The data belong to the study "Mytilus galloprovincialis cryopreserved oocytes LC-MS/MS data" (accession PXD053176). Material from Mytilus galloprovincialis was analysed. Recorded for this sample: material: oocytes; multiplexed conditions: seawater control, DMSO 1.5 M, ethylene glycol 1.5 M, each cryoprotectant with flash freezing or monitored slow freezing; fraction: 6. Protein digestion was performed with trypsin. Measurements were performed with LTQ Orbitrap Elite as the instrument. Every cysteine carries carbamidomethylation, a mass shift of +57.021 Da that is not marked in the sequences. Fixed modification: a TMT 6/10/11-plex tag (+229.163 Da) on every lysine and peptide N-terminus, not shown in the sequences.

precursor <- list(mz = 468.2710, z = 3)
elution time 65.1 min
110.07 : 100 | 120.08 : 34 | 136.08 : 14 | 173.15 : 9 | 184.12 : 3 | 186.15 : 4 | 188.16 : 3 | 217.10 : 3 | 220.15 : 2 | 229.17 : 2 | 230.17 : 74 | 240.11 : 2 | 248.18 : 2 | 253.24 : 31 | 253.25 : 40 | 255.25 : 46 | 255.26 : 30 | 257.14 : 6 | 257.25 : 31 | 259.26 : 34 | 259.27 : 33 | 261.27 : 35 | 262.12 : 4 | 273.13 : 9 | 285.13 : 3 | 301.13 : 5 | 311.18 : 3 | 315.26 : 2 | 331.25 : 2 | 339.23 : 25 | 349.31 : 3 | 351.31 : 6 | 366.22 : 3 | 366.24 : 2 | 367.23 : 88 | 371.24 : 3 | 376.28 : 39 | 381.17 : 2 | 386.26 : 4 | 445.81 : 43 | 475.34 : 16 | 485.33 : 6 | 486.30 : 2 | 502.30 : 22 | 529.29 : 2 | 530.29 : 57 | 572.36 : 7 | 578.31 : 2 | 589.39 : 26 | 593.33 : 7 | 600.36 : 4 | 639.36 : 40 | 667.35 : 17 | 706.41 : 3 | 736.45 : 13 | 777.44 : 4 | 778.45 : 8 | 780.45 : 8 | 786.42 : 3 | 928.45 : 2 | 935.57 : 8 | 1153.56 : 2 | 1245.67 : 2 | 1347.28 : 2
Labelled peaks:
376.28  y1 +K
475.34  y2 +V
589.39  y3 +N
736.45  y4 +F
367.23  b1 +H
184.12  b1²⁺
530.29  b2 +Y
667.35  b3 +H
928.45  b5 +FN
572.36  y3-NH3
339.23  a1
502.30  a2
639.36  a3
257.14  int. HF-CO
262.12  int. FN
273.13  int. YH-CO
285.13  int. HF
301.13  int. YH
110.07  immonium H
120.08  immonium F
136.08  immonium Y
230.17  intact tag
Peptide call: HYHFNVK
Confidence: confident
Calculated monoisotopic mass: 1401.7923 Da | Mass error: -0.8 ppm | Neutral mass: 1401.791 Da | Order taken from the database: none